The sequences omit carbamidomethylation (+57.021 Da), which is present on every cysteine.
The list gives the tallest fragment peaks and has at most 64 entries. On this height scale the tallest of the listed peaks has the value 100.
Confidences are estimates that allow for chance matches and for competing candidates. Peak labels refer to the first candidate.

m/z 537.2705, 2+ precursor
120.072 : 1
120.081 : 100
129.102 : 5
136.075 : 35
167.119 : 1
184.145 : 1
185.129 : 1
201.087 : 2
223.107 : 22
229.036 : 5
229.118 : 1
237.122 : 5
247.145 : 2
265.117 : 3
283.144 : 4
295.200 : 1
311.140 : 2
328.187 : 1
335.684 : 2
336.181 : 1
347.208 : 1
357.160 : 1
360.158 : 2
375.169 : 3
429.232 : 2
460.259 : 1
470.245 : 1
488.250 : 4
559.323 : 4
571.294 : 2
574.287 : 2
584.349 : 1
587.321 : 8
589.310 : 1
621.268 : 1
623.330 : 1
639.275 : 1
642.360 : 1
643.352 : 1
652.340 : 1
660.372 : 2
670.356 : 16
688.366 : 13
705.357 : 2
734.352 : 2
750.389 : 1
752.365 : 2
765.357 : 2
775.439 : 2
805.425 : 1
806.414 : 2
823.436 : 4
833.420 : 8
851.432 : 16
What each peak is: {"223.107": "y2", "375.169": "b3", "488.250": "b4", "587.321": "b5", "688.366": "b6", "851.432": "b7", "357.160": "b3-H2O", "470.245": "b4-H2O", "670.356": "b6-H2O", "335.684": "b6-H2O^2+", "833.420": "b7-H2O", "460.259": "a4", "559.323": "a5", "660.372": "a6", "823.436": "a7", "229.118": "int DL", "237.122": "int TY-CO", "265.117": "int TY", "283.144": "int YF-CO", "311.140": "int YF", "328.187": "int DLV", "360.158": "int MDL", "429.232": "int DLVT", "120.081": "imm(F)", "136.075": "imm(Y)"}
Assignment: KMDLVTYFG [99%]
Modifications: none
Precursor error: +0.1 ppm
Explained intensity: 84%
Bonds covered: 5 of 8
Protein match: 2',3'-cyclic-nucleotide 3'-phosphodiesterase (CNP, P09543)
Protein positions: 235-243
Protein's organism: Homo sapiens
Neutral mass: 1072.526 Da
Order not shown by the fragments: K1-D3, F8-G9

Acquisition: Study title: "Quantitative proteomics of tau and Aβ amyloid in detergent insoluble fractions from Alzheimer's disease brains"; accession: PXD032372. This sample is of Homo sapiens origin. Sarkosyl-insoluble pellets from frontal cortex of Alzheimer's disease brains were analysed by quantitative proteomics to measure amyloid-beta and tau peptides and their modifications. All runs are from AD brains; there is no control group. Recorded for this sample: material: frontal cortex; clinical group: Alzheimer's disease. Digested with Lys-N. Instrument = Orbitrap Eclipse; fragmentation = HCD.